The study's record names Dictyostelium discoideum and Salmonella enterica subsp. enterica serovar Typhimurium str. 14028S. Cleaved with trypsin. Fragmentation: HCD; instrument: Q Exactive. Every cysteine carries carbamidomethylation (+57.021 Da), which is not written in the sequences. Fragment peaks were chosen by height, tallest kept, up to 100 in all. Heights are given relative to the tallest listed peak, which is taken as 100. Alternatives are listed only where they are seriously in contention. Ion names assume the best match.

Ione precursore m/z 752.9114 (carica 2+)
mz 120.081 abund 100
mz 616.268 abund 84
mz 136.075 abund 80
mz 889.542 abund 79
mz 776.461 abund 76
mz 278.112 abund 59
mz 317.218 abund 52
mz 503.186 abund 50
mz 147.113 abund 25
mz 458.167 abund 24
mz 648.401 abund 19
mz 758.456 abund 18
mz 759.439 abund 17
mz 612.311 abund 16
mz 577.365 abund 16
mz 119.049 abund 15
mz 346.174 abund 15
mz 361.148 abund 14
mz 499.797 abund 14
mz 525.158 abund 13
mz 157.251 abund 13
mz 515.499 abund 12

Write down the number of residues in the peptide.
Peptide length = 13 residues.

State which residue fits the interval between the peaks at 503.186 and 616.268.
The interval measures 113.082 and matches leucine or isoleucine (L/I), residue mass 113.084.

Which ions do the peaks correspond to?
120.08 (imm(F)), 616.27 (b5), 136.08 (imm(Y)), 889.54 (y8), 776.46 (y7), 278.11 (int(NY)), 317.22 (y3), 503.19 (b4), 147.11 (y1), 648.40 (y6), 759.44 (y7-NH3), 577.37 (y5), 361.15 (a3)

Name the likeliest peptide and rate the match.
(pyro)-QNYNLIQAFLGIK [0.99]

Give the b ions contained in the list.
b4 and b5.

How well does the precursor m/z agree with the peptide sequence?
The mass error is -0.2 ppm, as the calculated m/z is 752.9116.

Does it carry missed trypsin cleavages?
None.